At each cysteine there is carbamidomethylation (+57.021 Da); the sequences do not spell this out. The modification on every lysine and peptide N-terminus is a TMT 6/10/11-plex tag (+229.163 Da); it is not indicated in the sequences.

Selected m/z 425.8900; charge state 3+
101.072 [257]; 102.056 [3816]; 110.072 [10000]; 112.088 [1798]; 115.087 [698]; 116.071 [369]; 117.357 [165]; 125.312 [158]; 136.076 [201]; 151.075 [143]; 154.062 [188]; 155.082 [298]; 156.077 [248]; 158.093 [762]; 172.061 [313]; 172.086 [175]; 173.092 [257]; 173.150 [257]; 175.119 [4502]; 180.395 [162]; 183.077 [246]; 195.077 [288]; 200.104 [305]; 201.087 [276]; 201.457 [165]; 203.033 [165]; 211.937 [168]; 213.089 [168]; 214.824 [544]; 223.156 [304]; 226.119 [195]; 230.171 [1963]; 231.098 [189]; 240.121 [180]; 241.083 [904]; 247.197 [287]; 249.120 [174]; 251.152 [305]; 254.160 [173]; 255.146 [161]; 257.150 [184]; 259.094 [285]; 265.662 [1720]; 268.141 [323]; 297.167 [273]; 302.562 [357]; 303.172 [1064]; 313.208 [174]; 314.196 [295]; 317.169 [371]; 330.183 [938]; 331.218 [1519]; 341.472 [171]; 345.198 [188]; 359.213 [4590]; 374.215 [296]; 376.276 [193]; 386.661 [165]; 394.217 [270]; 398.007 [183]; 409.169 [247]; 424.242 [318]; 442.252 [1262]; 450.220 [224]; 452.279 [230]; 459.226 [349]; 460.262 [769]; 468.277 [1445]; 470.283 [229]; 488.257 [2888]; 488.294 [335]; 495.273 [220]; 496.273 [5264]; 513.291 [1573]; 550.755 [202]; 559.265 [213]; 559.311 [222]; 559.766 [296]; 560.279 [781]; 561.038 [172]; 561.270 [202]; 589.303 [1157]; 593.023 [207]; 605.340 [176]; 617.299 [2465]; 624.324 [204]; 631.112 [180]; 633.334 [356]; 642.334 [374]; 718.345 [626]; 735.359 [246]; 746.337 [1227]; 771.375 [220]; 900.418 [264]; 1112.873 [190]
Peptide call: EEEEAQRR (very strong, 99%)
Precursor error: +5.0 ppm
Intensity explained: 51%
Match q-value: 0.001
Protein: GRB10-interacting GYF protein 2 (Gigyf2, Q6Y7W8)
Location: 854-861
Taxon: Mus musculus
Measured neutral mass: 1274.648 Da
Order not shown by the fragments: A5-Q6
Ion assignments:
101.072 imm Q
102.056 imm E
112.088 imm R-NH3
158.093 y1-NH3
175.119 y1
230.171 whole tag
257.150 y4-NH3^2+
265.662 y4^2+
313.208 y2-H2O
314.196 y2-NH3
330.183 y5^2+
331.218 y2
359.213 b1
442.252 y3-NH3
450.220 y7-H2O^2+
459.226 y7^2+
460.262 a2
488.257 b2
513.291 y4-NH3
589.303 a3
617.299 b3
642.334 y5-NH3
718.345 a4
746.337 b4
771.375 y6-NH3
900.418 y7-NH3

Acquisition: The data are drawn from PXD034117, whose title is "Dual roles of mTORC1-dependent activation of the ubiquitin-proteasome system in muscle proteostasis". Sample organism: Mus musculus. Conditions of this sample: material: skeletal muscle. Proteolytic enzyme: trypsin. Tandem mass spectra were obtained on Q Exactive HF.